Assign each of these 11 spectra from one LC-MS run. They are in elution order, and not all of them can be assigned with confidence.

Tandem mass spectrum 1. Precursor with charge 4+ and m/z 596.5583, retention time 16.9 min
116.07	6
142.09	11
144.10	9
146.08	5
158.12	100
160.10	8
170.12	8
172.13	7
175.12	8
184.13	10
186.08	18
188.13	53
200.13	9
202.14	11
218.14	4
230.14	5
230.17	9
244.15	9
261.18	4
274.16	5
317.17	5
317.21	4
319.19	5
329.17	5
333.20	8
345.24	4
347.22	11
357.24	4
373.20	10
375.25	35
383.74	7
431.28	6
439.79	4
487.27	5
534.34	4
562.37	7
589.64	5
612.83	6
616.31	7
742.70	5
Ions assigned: 175.12: y1+ +R, 383.74: y4++ +SFK[+229.1629], 612.83: y9++, 589.64: y13+++, 487.27: b2+ +[+229.1629]-QE, 616.31: b3+ +E, 230.17: cleaved tag
ID: [+229.1629]-QEEERQEGGQSESFK[+229.1629]R at M+1 (prob. 0.65)
Precursor neutral mass: 2382.204 Da (M+1 peak)

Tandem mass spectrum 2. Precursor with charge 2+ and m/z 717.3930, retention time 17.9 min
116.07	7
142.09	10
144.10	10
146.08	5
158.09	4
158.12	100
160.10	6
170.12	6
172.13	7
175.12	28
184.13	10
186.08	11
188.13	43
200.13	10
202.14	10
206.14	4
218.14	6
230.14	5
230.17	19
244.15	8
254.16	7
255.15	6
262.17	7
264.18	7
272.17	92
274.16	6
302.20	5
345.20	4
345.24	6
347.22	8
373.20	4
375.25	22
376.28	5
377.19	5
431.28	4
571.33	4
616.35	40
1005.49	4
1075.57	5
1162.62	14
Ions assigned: 175.12: y1+ +R, 272.17: y2+ +P, 1162.62: b5+, 158.09: y1-NH3+, 254.16: y2-H2O+, 255.15: y2-NH3+, 616.35: int. EEK[+229.1629], 230.17: cleaved tag
ID: [+229.1629]-W[+15.9949]EEK[+229.1629]DPR (prob. 0.35)
Precursor neutral mass: 1432.771 Da

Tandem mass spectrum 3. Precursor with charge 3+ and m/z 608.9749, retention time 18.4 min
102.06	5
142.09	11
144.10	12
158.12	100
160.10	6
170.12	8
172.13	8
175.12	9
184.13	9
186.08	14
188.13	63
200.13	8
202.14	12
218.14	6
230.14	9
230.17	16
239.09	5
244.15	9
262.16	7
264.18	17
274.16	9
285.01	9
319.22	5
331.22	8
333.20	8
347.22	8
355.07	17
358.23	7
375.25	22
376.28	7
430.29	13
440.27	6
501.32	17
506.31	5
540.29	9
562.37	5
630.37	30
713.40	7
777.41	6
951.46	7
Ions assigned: 175.12: y1+ +R, 540.29: y3+ +HK[+100.0160], 951.46: y7+, 331.22: b1+ +[+229.1629]-T, 430.29: b2+ +V, 501.32: b3+ +A, 630.37: b4+ +E, 777.41: b5+ +M[+15.9949], 713.40: b5-CH4SO+, 102.06: immonium E, 230.17: cleaved tag
ID: [+229.1629]-TVAEM[+15.9949]PPAQDHK[+100.0160]R (prob. 0.75)
Precursor neutral mass: 1823.903 Da

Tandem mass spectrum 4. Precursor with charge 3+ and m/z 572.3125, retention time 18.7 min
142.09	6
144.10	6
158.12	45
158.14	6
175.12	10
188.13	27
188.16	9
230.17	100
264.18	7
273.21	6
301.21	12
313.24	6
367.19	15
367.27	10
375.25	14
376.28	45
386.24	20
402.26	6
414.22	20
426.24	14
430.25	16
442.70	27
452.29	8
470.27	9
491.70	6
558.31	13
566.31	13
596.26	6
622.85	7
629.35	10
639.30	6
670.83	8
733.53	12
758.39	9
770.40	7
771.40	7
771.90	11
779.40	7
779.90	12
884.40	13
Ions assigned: -
ID: unassigned
Precursor neutral mass: 1713.916 Da

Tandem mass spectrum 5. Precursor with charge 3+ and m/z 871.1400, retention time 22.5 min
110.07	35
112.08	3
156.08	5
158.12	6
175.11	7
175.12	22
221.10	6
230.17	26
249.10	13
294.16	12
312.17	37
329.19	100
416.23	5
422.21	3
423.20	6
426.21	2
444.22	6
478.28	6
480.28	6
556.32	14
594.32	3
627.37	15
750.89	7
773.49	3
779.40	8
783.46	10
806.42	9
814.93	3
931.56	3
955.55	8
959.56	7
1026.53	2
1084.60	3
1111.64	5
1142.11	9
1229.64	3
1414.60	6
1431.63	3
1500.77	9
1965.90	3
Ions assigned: 175.12: y1+ +R, 329.19: y3+ +GP, 444.22: y4+ +D, 955.55: y7+ +PGK[+229.1629], 478.28: y7++, 1111.64: y9+ +GV, 556.32: y9++, 416.23: b2+ +[+229.1629]-GE, 773.49: b3+ +K[+229.1629], 959.56: b5+ +GE, 480.28: b5++, 1500.77: b12+, 750.89: b12++, 779.40: b13++ +G, 1084.60: b17++, 1142.11: b18++ +D, 312.17: y3-NH3+, 426.21: y4-H2O+, 931.56: a5+, 627.37: int. PGK[+229.1629]D, 230.17: cleaved tag
ID: [+229.1629]-GEK[+229.1629]GEP[+15.9949]GGAGADGVPGK[+229.1629]DGPR (prob. 0.35)
Precursor neutral mass: 2610.398 Da

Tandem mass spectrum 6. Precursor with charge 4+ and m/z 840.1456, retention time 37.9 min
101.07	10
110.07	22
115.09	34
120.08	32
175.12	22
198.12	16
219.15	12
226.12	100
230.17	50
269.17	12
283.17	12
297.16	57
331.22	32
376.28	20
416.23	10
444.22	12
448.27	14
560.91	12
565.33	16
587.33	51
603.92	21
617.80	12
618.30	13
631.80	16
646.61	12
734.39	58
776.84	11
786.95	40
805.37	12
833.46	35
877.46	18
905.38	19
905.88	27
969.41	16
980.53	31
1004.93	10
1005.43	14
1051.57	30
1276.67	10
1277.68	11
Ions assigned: 175.12: y1+ +R, 587.33: y5+, 734.39: y6+ +F, 833.46: y7+ +V, 980.53: y8+ +F, 1051.57: y9+ +A, 1276.67: y11+ +PQ, 331.22: b1+ +[+229.1629]-T, 565.33: b3+ +PH, 283.17: b3++, 631.80: b10++, 560.91: b13+++ +C[+57.0215]EE, 905.38: b14++ +E, 603.92: b14+++, 969.41: b15++ +Q, 646.61: b15+++, 1004.93: b16++ +A, 198.12: int. PQ-CO, 226.12: int. PQ, 297.16: int. APQ, 444.22: int. PQAF, 101.07: immonium Q, 110.07: immonium H, 120.08: immonium F, 230.17: cleaved tag, 905.88: b14++ M+1, 1005.43: b16++ M+1, 1277.68: y11+ M+1
ID: [+229.1629]-TPHGTSEEGHC[+57.0215]EEEQAAPQAFVFGQNLR at M+2 (prob. 0.98)
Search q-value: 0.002 | Precursor neutral mass: 3356.553 Da (M+2 peak) | Residues the ladder does not order: P2-H3, G4-H10, C11-E13, P18-Q19, G24-L27

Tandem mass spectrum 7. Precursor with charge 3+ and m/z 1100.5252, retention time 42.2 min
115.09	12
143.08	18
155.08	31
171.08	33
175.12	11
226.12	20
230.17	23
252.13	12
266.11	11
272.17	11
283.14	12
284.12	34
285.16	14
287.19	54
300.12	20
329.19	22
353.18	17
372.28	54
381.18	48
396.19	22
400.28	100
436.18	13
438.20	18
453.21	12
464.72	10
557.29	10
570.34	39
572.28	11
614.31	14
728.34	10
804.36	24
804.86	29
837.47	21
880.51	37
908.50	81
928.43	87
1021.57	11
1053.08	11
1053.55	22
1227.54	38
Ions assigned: 175.12: y1+ +R, 272.17: y2+ +P, 329.19: y3+ +G, 557.29: y5+ +PM, 614.31: y6+ +G, 928.43: y10+, 464.72: y10++, 1227.54: y13+ +P[+15.9949]GE, 804.36: y17++, 287.19: b1+ +[+229.1629]-G, 400.28: b2+ +L, 570.34: b4+ +P[+15.9949]G, 837.47: b7+ +PP[+15.9949]G, 908.50: b8+ +A, 372.28: a2+, 880.51: a8+, 143.08: int. P[+15.9949]G-CO, 155.08: int. GP, 171.08: int. P[+15.9949]G, 226.12: int. PQ, 252.13: int. GPP, 266.11: int. PGE-H2O, 283.14: int. GPQ, 284.12: int. PGE, 300.12: int. GEP[+15.9949], 381.18: int. P[+15.9949]GPP[+15.9949], 396.19: int. P[+15.9949]GPQ, 438.20: int. P[+15.9949]GPP[+15.9949]G, 453.21: int. P[+15.9949]GPQG, 230.17: cleaved tag, 804.86: y17++ M+1
ID: [+229.1629]-GLP[+15.9949]GPP[+15.9949]GAP[+15.9949]GPQGFQGPPGEP[+15.9949]GEP[+15.9949]GGSGPMGPR (prob. 0.30)
Precursor neutral mass: 3298.554 Da

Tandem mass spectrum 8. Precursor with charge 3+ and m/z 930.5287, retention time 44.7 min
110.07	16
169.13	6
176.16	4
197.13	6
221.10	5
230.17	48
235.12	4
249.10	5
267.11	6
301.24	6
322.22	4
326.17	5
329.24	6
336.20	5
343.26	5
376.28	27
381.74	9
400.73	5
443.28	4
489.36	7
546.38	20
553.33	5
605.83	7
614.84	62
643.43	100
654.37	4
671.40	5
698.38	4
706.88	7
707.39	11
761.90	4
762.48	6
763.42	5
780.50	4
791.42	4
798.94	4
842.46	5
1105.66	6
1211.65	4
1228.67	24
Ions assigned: 376.28: y1+ +K[+229.1629], 489.36: y2+ +L, 546.38: y3+ +G, 643.43: y4+ +P, 322.22: y4++, 780.50: y5+ +H, 1105.66: y8+ +PVE, 553.33: y8++, 343.26: b1+ +[+229.1629]-L, 671.40: b4+ +GRD, 336.20: b4++, 400.73: b5++ +E, 1228.67: b9+, 614.84: b9++, 706.88: b11++ +PS, 763.42: b12++ +L, 798.94: b13++ +A, 842.46: b14++ +S, 654.37: b4-NH3+, 1211.65: b9-NH3+, 605.83: b9-H2O++, 169.13: int. PV-CO, 197.13: int. PV, 235.12: int. HP, 249.10: int. EH-H2O, 267.11: int. EH, 326.17: int. PVE, 110.07: immonium H, 230.17: cleaved tag, 707.39: b11++ M+1
ID: [+229.1629]-LGRDEVLTDPSLASPVEHPGLK[+229.1629] at M+1 (prob. 0.99)
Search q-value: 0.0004 | Precursor neutral mass: 2788.564 Da (M+1 peak) | Residues the ladder does not order: G2-D4, V6-D9, P10-S11, P15-E17

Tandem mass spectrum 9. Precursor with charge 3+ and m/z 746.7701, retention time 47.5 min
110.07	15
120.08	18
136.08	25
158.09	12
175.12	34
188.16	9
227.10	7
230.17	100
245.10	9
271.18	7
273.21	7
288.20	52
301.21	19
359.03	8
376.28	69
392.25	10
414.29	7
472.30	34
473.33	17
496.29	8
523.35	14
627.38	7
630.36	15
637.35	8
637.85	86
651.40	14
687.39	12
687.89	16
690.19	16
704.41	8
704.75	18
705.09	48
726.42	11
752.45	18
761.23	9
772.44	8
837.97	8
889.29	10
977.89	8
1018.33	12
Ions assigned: 376.28: y1+ +K[+229.1629], 523.35: y2+ +F, 651.40: y4+ +GA, 752.45: y5+ +T, 472.30: b5++, 637.85: b8++ +SED, 687.39: b9++ +V, 120.08: immonium F, 230.17: cleaved tag, 687.89: b9++ M+1
ID: [+229.1629]-LK[+229.1629]GADSEDVITGAFK[+229.1629] (prob. 0.75)
Precursor neutral mass: 2237.288 Da

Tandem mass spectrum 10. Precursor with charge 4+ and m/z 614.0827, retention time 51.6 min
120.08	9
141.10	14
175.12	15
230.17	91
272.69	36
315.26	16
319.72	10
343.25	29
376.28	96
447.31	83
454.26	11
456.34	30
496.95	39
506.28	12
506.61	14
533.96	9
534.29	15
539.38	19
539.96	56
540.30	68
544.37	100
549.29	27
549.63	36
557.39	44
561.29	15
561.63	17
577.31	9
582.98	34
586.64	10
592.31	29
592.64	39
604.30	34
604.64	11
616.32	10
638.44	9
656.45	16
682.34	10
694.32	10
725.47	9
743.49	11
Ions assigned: 376.28: y1+ +K[+229.1629], 447.31: y2+ +A, 544.37: y3+ +P, 272.69: y3++, 604.30: y9++, 682.34: y11++ +GV, 343.25: b1+ +[+229.1629]-I, 456.34: b2+ +I, 557.39: b3+ +T, 656.45: b4+ +V, 743.49: b5+ +S, 539.38: b3-H2O+, 638.44: b4-H2O+, 725.47: b5-H2O+, 315.26: a1+, 230.17: cleaved tag
ID: [+229.1629]-IITVSSM[+15.9949]LGVPAQEEAPAK[+229.1629] plus a calcium ion in place of two protons (+37.947 Da), site not determined (prob. 0.90)
Precursor neutral mass: 2452.302 Da

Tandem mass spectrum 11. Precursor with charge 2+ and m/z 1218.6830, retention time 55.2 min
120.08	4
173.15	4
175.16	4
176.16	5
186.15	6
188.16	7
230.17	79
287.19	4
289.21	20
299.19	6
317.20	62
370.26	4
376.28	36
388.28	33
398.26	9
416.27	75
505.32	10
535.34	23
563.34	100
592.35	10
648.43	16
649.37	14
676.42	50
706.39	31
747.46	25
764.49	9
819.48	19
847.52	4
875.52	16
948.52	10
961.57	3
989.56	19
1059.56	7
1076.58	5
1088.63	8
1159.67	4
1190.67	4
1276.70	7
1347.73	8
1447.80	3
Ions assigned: 376.28: y1+ +K[+229.1629], 505.32: y2+ +E, 592.35: y3+ +S, 649.37: y4+ +G, 706.39: y5+ +G, 819.48: y6+ +L, 948.52: y7+ +E, 1076.58: y8+ +Q, 1276.70: y10+ +SL, 1347.73: y11+ +A, 317.20: b1+ +[+229.1629]-S, 416.27: b2+ +V, 563.34: b3+ +F, 676.42: b4+ +I, 747.46: b5+ +A, 875.52: b6+ +Q, 989.56: b7+ +N, 1088.63: b8+ +V, 1159.67: b9+ +A, 1059.56: y8-NH3+, 398.26: b2-H2O+, 289.21: a1+, 388.28: a2+, 535.34: a3+, 648.43: a4+, 847.52: a6+, 961.57: a7+, 120.08: immonium F, 230.17: cleaved tag
ID: [+229.1629]-SVFIAQNVASLQELGGSEK[+229.1629] at M+1 (prob. 0.99)
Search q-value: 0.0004 | Precursor neutral mass: 2435.351 Da (M+1 peak) | Residues the ladder does not order: S10-L11

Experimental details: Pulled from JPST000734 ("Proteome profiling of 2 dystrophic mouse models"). Species sampled: Mus musculus. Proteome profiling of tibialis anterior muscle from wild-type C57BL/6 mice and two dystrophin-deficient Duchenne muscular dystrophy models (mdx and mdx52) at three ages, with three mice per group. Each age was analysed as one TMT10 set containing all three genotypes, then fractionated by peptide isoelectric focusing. Proteolytic enzyme: trypsin. How were the spectra acquired? On Q Exactive, using HCD.